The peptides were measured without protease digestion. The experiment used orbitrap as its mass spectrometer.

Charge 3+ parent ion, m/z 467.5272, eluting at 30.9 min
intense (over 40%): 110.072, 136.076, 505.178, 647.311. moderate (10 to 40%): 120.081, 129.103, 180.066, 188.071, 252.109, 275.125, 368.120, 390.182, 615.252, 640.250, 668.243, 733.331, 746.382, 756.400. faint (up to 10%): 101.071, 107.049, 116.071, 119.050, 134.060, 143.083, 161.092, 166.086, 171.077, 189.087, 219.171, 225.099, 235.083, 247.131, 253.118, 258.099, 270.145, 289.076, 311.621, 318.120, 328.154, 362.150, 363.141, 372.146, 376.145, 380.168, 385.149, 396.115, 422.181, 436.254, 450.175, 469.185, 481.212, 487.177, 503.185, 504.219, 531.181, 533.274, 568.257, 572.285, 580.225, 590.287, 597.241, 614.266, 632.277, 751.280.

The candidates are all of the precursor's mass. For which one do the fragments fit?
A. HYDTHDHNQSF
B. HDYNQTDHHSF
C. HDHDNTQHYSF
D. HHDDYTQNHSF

Choice D (HHDDYTQNHSF). In terms of matched b and y ions, the counts are 4 for A, 3 for B, 3 for C and 10 for D.

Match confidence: 0.99
Peak identities:
101.07 → imm Q
110.07 → imm H
120.08 → imm F
136.08 → imm Y
166.09 → y1
225.10 → int. HS
247.13 → a2
252.11 → int. NH
253.12 → y2
275.13 → b2
368.12 → int. HDD
372.15 → b3-H2O
376.15 → b6-H2O 2+
380.17 → int. QNH
385.15 → b6 2+
390.18 → y3
504.22 → y4
505.18 → b4
531.18 → int. HDDY
614.27 → y5-H2O
615.25 → y5-NH3
632.28 → y5
640.25 → a5
668.24 → b5
733.33 → y6
751.28 → b6-H2O